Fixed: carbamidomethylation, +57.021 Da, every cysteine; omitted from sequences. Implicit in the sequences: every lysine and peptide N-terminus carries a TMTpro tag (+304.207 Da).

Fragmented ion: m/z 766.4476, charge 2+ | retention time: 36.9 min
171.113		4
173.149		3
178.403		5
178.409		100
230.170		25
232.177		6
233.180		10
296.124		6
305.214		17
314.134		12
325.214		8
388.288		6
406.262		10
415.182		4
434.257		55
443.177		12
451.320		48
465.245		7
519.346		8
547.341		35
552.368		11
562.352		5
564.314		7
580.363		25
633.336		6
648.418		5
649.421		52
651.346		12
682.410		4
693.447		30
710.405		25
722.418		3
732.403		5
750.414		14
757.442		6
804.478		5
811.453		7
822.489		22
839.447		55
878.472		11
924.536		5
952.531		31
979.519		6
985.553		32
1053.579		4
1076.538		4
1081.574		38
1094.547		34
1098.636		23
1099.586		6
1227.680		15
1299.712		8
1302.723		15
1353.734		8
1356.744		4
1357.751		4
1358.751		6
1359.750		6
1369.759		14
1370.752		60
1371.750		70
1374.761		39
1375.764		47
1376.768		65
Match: EIYELEK (confidence 99%)
Monoisotopic mass: 1530.8791 Da; Matched intensity: 40%; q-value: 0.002; Protein: Mitochondrial assembly of ribosomal large subunit protein 1 (MALSU1, Q96EH3); Location: 186-192; Precursor neutral mass: 1530.881 Da; Order not shown by the fragments: none
Fragment annotation: b1 at 434.26, b4 at 839.45, y1 at 451.32, b6 at 1081.57, b2 at 547.34, y5 at 985.55, b5 at 952.53, y3 at 693.45, y2 at 580.36, b3 at 710.41, y6 at 1098.64, y4 at 822.49, intact tag at 305.21, a1 at 406.26, a2 at 519.35, a4 at 811.45, prec-H2O²⁺ at 757.44, y2-H2O at 562.35, a5 at 924.54, y4-H2O at 804.48, a3 at 682.41, a6 at 1053.58

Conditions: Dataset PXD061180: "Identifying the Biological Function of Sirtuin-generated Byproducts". Taxon: Homo sapiens. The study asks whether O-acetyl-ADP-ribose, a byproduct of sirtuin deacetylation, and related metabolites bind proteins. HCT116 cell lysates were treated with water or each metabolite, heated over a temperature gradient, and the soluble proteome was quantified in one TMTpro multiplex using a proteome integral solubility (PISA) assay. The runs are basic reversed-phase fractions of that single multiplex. Sample details: strain: HCT116; material: cell lysate; extract: soluble fraction after 48-58 °C heat gradient; multiplexed treatments: water control, O-acetyl-ADP-ribose, ADP-ribose, nicotinamide, NAD, AMP (1 mM each). The protease used was trypsin. The instrument was Orbitrap Fusion Lumos, and the fragmentation method was HCD.